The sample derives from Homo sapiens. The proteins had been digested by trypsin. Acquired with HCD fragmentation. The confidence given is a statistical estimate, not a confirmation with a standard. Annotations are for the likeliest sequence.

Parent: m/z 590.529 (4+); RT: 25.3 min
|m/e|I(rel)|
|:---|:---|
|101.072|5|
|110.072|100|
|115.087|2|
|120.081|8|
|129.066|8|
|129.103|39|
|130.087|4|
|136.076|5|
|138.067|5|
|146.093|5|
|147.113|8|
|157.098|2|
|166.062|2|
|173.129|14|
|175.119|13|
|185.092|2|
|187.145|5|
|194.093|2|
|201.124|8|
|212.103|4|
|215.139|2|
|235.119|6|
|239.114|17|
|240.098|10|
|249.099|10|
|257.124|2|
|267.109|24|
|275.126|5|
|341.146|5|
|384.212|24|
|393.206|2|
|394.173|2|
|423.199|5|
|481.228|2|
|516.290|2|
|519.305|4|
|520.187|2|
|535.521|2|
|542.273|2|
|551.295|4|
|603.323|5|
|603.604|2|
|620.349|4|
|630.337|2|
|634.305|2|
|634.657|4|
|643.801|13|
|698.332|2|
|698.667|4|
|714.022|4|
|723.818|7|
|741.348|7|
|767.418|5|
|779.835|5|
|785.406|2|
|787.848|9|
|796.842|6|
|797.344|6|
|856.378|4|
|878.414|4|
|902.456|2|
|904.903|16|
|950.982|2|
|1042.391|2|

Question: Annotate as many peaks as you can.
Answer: 110.072 [immonium H]; 129.103 [internal GV-CO]; 267.109 [b2]; 384.212 [y6²⁺]; 239.114 [a2]; 904.903 [y14²⁺]; 643.801 [y10²⁺]; 175.119 [y1]; 249.099 [b2-H2O]; 787.848 [y12²⁺]; 120.081 [immonium F]; 723.818 [y11²⁺]; 741.348 [y18³⁺]; 235.119 [internal PH]; 797.344 [b13²⁺ M+1]; 796.842 [b13²⁺]; 101.072 [immonium Q]; 767.418 [y6]; 423.199 [b4]; 603.323 [y5-NH3]; 212.103 [b4²⁺]; 698.667 [y17³⁺ M+1]; 551.295 [b5]; 856.378 [y13²⁺]; 620.349 [y5]; 393.206 [b7²⁺]; 520.187 [internal PFC(+57.02)D]; 157.098 [internal GV]; 516.290 [y4-NH3]; 603.604 [y14³⁺]; 698.332 [y17³⁺]; 630.337 [b6-H2O]; 785.406 [b7]

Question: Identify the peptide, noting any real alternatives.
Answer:
1. HEGVKPHQC(+57.02)PFC(+57.02)DFSTTRR, probability 99%

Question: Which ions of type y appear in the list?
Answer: y1, y5, y6, y10, y11, y12, y13, y14, y17 and y18.

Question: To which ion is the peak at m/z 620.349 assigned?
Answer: m/z 620.349 is labelled y5, which refers to the last 5 residues (STTRR), charge 1+.

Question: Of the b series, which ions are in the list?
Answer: b2, b4, b5, b7 and b13.